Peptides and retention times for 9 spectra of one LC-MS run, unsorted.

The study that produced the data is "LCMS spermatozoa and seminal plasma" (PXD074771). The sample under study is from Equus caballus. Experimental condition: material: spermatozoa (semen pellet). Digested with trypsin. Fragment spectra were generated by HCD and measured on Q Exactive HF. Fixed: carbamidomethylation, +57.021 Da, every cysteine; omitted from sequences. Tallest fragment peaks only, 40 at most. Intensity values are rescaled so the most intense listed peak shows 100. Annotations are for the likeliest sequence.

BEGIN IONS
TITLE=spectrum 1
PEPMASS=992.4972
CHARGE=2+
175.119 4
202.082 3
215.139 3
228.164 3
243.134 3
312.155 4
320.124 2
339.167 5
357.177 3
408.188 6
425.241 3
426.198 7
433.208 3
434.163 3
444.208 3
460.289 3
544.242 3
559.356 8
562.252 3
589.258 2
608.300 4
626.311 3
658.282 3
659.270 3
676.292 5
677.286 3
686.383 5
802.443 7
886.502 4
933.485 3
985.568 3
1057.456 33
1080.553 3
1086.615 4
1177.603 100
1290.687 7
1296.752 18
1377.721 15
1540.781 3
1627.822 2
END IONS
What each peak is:
175.119 → y1
202.082 → internal-NS
215.139 → a2
243.134 → b2
339.167 → b3-H2O
357.177 → b3
426.198 → b4-H2O
444.208 → b4
460.289 → y4
559.356 → y5
589.258 → b5-H2O
676.292 → b6-H2O
802.443 → y8
933.485 → y9
1080.553 → y10
1177.603 → y11
1290.687 → y12
1377.721 → y13
1540.781 → y14
1627.822 → y15
Proposed sequence: ELNSYSIPFMGADVSVVR (prob. 99%)
Eluted at 44.2 min

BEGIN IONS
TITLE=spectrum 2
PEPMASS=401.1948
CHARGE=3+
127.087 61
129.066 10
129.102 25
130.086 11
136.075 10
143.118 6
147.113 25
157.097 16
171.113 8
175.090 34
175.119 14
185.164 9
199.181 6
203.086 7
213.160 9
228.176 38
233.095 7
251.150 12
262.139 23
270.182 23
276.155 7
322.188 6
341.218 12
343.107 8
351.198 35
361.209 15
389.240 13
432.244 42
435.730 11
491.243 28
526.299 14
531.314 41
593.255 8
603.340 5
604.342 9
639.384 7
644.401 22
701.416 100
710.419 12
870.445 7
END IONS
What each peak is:
129.102 → y1-H2O
130.086 → y1-NH3
147.113 → y1
175.090 → a2
203.086 → b2
276.155 → y2
322.188 → internal-ALH
389.240 → y3
435.730 → y7 2+
491.243 → y8-H2O 2+
526.299 → y4
639.384 → y5
710.419 → y6
870.445 → y7
Proposed sequence: AMECALHLEK (prob. 99%)
Another precursor seems to contribute: VGLVAVDK/2 at m/z 400.75, with b2 157.097, y2 262.139, b3 270.182, y3 361.209, y4 432.244, y5 531.314, y6 644.401, y7 701.416
Eluted at 22.6 min

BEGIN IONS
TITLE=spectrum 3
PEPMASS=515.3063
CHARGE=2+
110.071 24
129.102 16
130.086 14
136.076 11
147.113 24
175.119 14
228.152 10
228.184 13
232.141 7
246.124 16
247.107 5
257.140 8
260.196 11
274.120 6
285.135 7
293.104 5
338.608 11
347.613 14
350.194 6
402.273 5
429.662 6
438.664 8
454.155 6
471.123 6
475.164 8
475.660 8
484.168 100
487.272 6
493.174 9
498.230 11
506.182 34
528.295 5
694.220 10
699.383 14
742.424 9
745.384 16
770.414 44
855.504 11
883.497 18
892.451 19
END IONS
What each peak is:
129.102 → y1-H2O
130.086 → y1-NH3
147.113 → y1
260.196 → y2
350.194 → b6 2+
402.273 → y4
498.230 → b4-NH3
699.383 → b6
742.424 → a7
770.414 → b7
855.504 → a8
883.497 → b8
Proposed sequence: TREQLAALK (prob. 99%)
Eluted at 16.1 min

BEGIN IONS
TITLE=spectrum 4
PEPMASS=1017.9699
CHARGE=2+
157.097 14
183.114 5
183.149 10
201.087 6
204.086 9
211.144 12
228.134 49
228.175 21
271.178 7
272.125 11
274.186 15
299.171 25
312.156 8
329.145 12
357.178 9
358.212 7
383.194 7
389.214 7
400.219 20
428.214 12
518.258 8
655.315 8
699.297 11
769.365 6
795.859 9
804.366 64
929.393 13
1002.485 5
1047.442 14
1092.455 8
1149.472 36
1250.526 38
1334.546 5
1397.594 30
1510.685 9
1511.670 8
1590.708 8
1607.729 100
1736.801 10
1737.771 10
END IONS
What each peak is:
157.097 → b2
183.149 → internal-PL-CO
201.087 → internal-AE
211.144 → internal-PL
228.134 → b3
271.178 → a4
272.125 → internal-AAE
274.186 → y2
299.171 → b4
358.212 → internal-PLF
389.214 → y3
400.219 → a5
428.214 → b5
518.258 → y4
655.315 → y5
699.297 → y11 2+
769.365 → y6
795.859 → y13-NH3 2+
804.366 → y13 2+
929.393 → y7
1092.455 → y8
1149.472 → y9
1250.526 → y10
1397.594 → y11
1510.685 → y12
1590.708 → y13-NH3
1607.729 → y13
Proposed sequence: GVAAEPLFTGYCNHEDRV (prob. 99%)
Eluted at 32.9 min

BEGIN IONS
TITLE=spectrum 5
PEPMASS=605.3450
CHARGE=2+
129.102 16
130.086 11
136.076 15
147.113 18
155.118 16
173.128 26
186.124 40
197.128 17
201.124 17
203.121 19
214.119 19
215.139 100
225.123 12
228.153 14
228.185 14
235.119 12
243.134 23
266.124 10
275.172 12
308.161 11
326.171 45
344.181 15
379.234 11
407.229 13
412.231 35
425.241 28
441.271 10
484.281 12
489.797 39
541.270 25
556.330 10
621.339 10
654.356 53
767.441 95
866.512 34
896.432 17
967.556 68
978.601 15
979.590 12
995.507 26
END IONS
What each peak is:
129.102 → y1-H2O
130.086 → y1-NH3
147.113 → y1
173.128 → internal-TV-CO
201.124 → internal-TV
215.139 → a2
225.123 → b2-H2O
243.134 → b2
266.124 → internal-HQ
275.172 → y2
326.171 → b3-H2O
344.181 → b3
412.231 → y3
425.241 → b4-H2O
484.281 → y8 2+
541.270 → y4
556.330 → b5
654.356 → y5
767.441 → y6
866.512 → y7
967.556 → y8
Proposed sequence: EITVLLEHQK (prob. 99%)
Eluted at 26.5 min

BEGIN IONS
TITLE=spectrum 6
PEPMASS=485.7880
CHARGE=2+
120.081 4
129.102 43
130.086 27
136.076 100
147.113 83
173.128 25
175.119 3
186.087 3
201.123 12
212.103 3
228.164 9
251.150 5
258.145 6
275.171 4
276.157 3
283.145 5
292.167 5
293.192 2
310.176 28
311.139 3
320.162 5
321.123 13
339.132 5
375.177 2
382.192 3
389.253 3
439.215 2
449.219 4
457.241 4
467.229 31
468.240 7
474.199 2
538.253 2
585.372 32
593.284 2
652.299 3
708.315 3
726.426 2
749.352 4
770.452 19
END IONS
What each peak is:
173.128 → a2
175.119 → y1
201.123 → b2
258.145 → b3
293.192 → y5 2+
389.253 → y3
585.372 → y5
770.452 → y7
Proposed sequence: SLGQPVTLR (prob. 95%)
Eluted at 25.7 min

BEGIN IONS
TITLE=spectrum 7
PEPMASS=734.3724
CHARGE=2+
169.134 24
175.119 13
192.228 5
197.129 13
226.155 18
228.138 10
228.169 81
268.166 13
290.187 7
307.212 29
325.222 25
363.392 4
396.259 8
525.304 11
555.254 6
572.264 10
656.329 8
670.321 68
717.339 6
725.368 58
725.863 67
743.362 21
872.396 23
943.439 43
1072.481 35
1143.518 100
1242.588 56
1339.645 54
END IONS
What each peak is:
169.134 → internal-PV-CO
175.119 → y1
197.129 → internal-PV
226.155 → b2
268.166 → internal-PVA
307.212 → b3-H2O
325.222 → b3
396.259 → b4
525.304 → b5
555.254 → b10 2+
572.264 → y10 2+
656.329 → y5
670.321 → y12 2+
725.368 → parent-H2O 2+
725.863 → parent-NH3 2+
743.362 → y6
872.396 → y7
943.439 → y8
1072.481 → y9
1143.518 → y10
1242.588 → y11
1339.645 → y12
Proposed sequence: KPVAEAESCHLAR (prob. 99%)
Eluted at 13.9 min

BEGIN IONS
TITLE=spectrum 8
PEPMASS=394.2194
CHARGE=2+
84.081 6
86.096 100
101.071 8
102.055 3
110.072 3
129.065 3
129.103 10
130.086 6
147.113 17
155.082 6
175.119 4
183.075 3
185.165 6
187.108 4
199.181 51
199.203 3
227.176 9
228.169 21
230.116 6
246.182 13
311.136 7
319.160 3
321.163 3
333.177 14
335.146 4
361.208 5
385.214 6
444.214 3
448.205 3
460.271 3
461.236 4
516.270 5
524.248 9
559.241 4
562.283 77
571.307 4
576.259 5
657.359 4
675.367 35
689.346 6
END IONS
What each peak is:
84.081 → imm(K-NH3)
101.071 → a1
129.103 → y1-H2O
130.086 → y1-NH3
147.113 → y1
183.075 → b2-NH3
228.169 → y2-H2O
246.182 → y2
311.136 → b3-NH3
361.208 → y3
385.214 → parent-H2O 2+
460.271 → y4
524.248 → b5-H2O
571.307 → y5-NH3
Proposed sequence: QAQVDVK (prob. 99%)
Eluted at 9.1 min

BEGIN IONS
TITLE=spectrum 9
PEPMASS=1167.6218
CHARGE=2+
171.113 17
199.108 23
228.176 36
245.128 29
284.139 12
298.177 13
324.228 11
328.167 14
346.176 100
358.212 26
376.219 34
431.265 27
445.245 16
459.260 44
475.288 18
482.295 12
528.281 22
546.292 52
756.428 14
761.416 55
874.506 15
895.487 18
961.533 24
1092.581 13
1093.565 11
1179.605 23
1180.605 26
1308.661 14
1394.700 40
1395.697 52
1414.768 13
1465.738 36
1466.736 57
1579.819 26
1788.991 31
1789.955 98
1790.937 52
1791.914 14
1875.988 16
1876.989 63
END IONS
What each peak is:
171.113 → a2
199.108 → b2
245.128 → internal-PF
298.177 → internal-ISP
324.228 → internal-PLL
328.167 → b3-H2O
346.176 → b3
358.212 → y4-H2O
376.219 → y4
431.265 → a4
445.245 → internal-PFIS
459.260 → b4
475.288 → y5
482.295 → internal-PLLAS
528.281 → b5-H2O
546.292 → b5
756.428 → b7
761.416 → y8
874.506 → y9
961.533 → y10
1092.581 → y11
1179.605 → y12
1180.605 → y12 iso1
1394.700 → y14
1395.697 → y14 iso1
1465.738 → y15
1466.736 → y15 iso1
1875.988 → y19
Proposed sequence: TPFISPLLASQSMSIGTQVGTAK (prob. 99%)
Eluted at 43.6 min